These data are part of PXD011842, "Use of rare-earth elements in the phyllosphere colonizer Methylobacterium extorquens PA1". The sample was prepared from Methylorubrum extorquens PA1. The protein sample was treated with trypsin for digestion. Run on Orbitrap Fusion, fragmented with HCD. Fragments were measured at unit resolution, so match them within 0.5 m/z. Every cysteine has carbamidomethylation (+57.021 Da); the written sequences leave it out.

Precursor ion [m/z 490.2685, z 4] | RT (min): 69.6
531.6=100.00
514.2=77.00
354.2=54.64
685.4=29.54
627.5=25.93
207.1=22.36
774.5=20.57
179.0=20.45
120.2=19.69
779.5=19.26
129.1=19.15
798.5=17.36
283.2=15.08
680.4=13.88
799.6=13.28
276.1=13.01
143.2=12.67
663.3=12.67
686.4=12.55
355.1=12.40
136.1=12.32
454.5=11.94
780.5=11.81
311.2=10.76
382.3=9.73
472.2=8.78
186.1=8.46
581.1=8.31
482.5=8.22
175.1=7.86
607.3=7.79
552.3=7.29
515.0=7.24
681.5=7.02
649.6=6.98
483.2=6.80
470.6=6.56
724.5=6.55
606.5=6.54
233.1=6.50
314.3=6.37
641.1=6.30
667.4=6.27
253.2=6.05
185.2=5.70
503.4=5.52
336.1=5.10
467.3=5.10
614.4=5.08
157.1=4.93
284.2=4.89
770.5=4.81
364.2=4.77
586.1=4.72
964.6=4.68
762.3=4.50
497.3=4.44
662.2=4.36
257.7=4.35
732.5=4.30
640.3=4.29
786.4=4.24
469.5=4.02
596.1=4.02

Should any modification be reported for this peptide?
No, there is none to report.

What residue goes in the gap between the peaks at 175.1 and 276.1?
The spacing of 101.0 matches threonine (T), whose residue mass is 101.0.

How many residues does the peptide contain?
17 residues in total.

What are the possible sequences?
DHTLFALVPGKVQFETR (near certain)

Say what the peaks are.
mz,ion
120.2,F immonium
175.1,y1
253.2,b2
276.1,y2
354.2,b3
355.1,b3 M+1
454.5,y7 2+
467.3,b4
531.6,y9 2+
552.3,y4
581.1,y10 2+
614.4,b5
663.3,y5-NH3
667.4,b6-H2O
680.4,y5
681.5,y5 M+1
685.4,b6
686.4,b6 M+1
770.5,a7
779.5,y6
798.5,b7
964.6,y8